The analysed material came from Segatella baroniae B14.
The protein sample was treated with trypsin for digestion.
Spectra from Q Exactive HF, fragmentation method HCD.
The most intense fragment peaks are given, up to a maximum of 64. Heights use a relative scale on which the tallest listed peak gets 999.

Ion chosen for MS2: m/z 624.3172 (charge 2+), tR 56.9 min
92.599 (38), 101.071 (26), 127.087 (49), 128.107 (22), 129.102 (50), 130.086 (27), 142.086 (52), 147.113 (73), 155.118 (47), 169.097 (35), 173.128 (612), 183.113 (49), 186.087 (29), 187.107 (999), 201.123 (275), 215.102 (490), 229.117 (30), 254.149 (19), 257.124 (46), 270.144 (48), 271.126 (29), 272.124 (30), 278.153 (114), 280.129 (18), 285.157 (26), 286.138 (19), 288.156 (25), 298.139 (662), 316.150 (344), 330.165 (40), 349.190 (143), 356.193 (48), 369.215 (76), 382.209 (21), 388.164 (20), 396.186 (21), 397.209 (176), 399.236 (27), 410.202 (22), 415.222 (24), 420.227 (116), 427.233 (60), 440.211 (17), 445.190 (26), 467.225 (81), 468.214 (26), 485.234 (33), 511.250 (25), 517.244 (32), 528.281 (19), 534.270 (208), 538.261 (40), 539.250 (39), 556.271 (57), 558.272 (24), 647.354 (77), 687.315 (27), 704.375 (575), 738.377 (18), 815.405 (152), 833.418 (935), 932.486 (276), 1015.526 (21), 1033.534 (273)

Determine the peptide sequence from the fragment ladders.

At charge 2+, a precursor m/z of 624.3172 gives a neutral mass of 1246.620 Da.

Starting from water plus a proton (19.018), the y series reads from the C-terminus:
y1 147.113: +128.095 = K
y2 278.153: +131.040 = M
y3 349.190: +71.037 = A
y4 420.227: +71.037 = A
y5 534.270: +114.043 = N
y6 647.354: +113.084 = L/I
y7 704.375: +57.021 = G
y8 833.418: +129.043 = E
y9 932.486: +99.068 = V
y10 1033.534: +101.048 = T
From the final y ion to the full peptide (MH+): 214.09 = a gap that may be D + V (this step gives no order)

b ions read from the N-terminal end; the starting point is a proton (1.007):
b2 215.102: +214.095 = a gap that may be D + V (this step gives no order)
b3 316.150: +101.048 = T
b4 415.222: +99.072 = V

So far the sequence reads [214.095 Da]TVEGLNAAMK, with masses in place of the unread parts. L is written for L/I.

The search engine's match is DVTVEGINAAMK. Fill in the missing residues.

- DV: calculated 214.095, observed 214.095
Calculated mass 1246.623 Da; observed 1246.620 Da.

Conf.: 0.99
Marked peaks: {"y1": 147.11, "y2": 278.15, "y3": 349.19, "y4": 420.23, "y5": 534.27, "y6": 647.35, "y7": 704.38, "y8": 833.42, "y9": 932.49, "y10": 1033.53, "b2": 215.10, "b3": 316.15, "b4": 415.22, "y1-H2O": 129.10, "y1-NH3": 130.09, "y5-NH3": 517.24, "y8-H2O": 815.41, "y10-H2O": 1015.53, "b3-H2O": 298.14, "b4-H2O": 397.21, "a2": 187.11, "a3": 288.16, "internal-VT-CO": 173.13, "internal-VT-H2O": 183.11, "internal-NA": 186.09, "internal-VT": 201.12, "internal-VE": 229.12, "internal-NAA": 257.12, "internal-GIN": 285.16, "internal-VEG": 286.14, "internal-TVE": 330.17, "internal-GINA": 356.19, "internal-NAAM": 388.16}